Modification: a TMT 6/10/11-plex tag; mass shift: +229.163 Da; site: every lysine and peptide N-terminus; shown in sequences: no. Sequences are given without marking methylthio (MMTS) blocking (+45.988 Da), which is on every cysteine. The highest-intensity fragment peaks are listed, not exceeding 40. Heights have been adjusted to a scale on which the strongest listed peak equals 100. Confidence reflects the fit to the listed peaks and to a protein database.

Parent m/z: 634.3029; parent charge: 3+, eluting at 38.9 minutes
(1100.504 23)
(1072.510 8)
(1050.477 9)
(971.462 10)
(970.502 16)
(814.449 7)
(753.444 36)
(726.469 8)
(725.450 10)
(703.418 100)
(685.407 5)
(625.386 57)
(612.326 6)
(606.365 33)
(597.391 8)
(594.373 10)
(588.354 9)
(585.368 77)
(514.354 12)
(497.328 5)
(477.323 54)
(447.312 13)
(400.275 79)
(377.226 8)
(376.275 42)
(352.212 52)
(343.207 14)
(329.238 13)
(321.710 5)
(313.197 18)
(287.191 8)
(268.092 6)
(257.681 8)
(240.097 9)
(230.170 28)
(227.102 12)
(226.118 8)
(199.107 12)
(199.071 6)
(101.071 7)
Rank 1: VAPQQCS[Phospho]EPETK
Confidence: high
Modifications: phosphorylation on S7
Elemental formula: C71[13C]8H132N17[15N]2O28PS2
Mass error: -0.5 ppm
Cleavages seen: 9 of 11
Taxon: Mus musculus
Measured neutral mass: 1899.887 Da
Residues whose order the peaks leave open: C6-E8
Peak labels: 703.418 y4 | 400.275 b2 | 625.386 b4 | 477.323 y2 | 352.212 y4++ | 376.275 y1 | 753.444 b5 | 606.365 y3 | 230.170 intact tag | 1100.504 b8-H3PO4 | 343.207 y4-H2O++ | 329.238 b1 | 199.107 EP-CO internal | 227.102 EP internal | 971.462 b7-H3PO4 | 725.450 a5 | 1050.477 y7-H3PO4 | 588.354 y3-H2O | 597.391 a4 | 226.118 PQ internal | 101.071 immonium Q | 814.449 y5-H2O | 497.328 b3 | 685.407 y4-H2O

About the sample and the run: The sample is from Mus musculus. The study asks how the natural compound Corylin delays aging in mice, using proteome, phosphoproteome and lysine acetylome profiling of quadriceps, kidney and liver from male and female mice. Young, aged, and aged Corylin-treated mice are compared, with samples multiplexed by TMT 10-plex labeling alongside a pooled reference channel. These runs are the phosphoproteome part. Protease for the digest: trypsin. Instrument | Orbitrap Fusion Lumos.